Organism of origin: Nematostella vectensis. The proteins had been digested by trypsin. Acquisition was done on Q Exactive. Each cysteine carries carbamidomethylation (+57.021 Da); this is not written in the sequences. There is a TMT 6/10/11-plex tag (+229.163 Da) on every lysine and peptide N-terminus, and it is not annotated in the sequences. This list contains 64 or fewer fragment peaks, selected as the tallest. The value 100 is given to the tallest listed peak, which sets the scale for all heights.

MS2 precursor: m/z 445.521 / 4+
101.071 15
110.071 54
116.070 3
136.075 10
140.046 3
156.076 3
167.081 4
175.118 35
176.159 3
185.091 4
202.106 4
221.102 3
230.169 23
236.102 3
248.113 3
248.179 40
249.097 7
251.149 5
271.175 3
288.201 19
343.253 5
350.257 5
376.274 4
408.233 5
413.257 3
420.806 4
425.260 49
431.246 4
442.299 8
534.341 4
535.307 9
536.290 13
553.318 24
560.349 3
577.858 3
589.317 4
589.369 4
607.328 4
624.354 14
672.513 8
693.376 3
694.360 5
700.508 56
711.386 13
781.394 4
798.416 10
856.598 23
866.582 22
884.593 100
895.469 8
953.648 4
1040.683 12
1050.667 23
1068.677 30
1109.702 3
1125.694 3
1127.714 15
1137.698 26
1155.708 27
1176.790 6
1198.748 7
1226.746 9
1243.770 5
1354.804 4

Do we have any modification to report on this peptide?
No reportable modification.

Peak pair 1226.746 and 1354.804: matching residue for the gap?
Delta = 128.058; match: glutamine (Q) (residue mass 128.059).

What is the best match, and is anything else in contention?
LKPSPSSAQHLR [confident, 99%]

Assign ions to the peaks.
y1	175.12
y2	288.20
y3	425.26
y4	553.32
y5	624.35
y6	711.39
y7	798.42
y8	895.47
b1	343.25
b2	700.51
b4	884.59
b6	1068.68
b7	1155.71
b8	1226.75
b9	1354.80
y2-NH3	271.18
y3-NH3	408.23
y4-H2O	535.31
y4-NH3	536.29
y5-NH3	607.33
y6-H2O	693.38
y6-NH3	694.36
y7-NH3	781.39
b4-H2O	866.58
b6-H2O	1050.67
b7-H2O	1137.70
a2	672.51
a4	856.60
a6	1040.68
a7	1127.71
a8	1198.75
internal PS-H2O	167.08
internal PS	185.09
internal HL	251.15
imm Q	101.07
imm H	110.07
cleaved tag	230.17

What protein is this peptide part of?
Carboxylic ester hydrolase (NEMVEDRAFT_v1g160761, A7RN08), residues 515 to 526; the same sequence is also encoded elsewhere (other genes: 1).

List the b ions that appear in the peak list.
b1, b2, b4, b6, b7, b8 and b9.

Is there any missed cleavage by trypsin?
None were missed.

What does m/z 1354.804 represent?
m/z 1354.804: b9, the first 9 residues (LKPSPSSAQ), charge 1+.